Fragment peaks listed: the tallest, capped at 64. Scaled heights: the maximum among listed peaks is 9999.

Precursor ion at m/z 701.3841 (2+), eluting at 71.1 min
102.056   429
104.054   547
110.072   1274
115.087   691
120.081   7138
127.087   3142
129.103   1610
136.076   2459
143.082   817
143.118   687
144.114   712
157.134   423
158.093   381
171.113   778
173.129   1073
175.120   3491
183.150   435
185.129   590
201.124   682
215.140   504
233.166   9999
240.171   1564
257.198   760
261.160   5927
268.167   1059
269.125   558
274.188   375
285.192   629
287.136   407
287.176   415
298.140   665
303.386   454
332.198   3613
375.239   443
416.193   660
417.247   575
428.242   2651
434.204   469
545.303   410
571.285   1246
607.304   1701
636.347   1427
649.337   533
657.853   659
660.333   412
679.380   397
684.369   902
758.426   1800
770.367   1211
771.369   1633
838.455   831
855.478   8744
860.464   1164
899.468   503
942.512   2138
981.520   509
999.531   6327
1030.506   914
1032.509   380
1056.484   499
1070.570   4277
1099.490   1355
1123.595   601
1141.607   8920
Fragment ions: 175.120 y1 | 417.247 y3 | 758.426 y6 | 855.478 y7 | 428.242 y7 2+ | 942.512 y8 | 999.531 y9 | 1070.570 y10 | 1141.607 y11 | 261.160 b2 | 332.198 b3 | 158.093 y1-NH3 | 287.136 y2-NH3 | 838.455 y7-NH3 | 981.520 y9-H2O | 1123.595 y11-H2O | 233.166 a2 | 115.087 internal AA-CO | 143.082 internal AA | 157.134 internal IA-CO | 185.129 internal IA | 102.056 immonium E | 104.054 immonium M | 120.081 immonium F
Top candidate: FIAAGSPPMILER (prob. 99%)
Modifications: none | Precursor error: +3.6 ppm | Share of listed intensity explained: 66% | Cleavages seen: 8 of 12 | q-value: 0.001 | Protein's organism: Methanococcus maripaludis | Order not shown by the fragments: F1-I2, P8-I10, L11-E12

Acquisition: Sample origin: Methanococcus maripaludis. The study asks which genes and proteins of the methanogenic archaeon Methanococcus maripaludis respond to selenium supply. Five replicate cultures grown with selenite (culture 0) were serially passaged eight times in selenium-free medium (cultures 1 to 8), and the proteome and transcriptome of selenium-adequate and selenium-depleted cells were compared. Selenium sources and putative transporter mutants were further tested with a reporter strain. Sample details: strain: JJ (DSM 2067); genome: CP026606; material: cells; medium: McSe medium. Protein cleavage by trypsin. These are HCD spectra acquired on Q Exactive.